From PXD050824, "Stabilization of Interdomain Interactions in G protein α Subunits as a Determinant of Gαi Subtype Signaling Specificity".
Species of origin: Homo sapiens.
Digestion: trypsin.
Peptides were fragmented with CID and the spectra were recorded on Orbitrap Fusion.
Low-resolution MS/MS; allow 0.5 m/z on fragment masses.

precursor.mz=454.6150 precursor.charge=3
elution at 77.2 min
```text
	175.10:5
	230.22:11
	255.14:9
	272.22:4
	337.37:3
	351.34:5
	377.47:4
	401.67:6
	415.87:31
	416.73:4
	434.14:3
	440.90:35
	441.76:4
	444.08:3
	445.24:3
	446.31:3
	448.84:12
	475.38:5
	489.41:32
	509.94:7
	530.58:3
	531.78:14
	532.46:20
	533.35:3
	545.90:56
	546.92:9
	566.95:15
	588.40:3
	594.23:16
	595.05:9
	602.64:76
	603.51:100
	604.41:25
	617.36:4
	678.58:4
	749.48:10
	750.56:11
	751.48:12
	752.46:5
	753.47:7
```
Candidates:
  [TMT6plex]-NK[TMT6plex]EFLPR, secure, 99%
Mass error: -0.1 ppm
Explained intensity: 34%
Bonds covered: 6 of 6
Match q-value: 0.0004
Order taken from the database: none
Peak identities:
175.10: y1
255.14: y2-NH3
272.22: y2
351.34: b2²⁺
415.87: b3²⁺
448.84: parent-H2O³⁺
489.41: b4²⁺
509.94: y6²⁺
532.46: y4
533.35: y4 M+1
545.90: b5²⁺
594.23: b6²⁺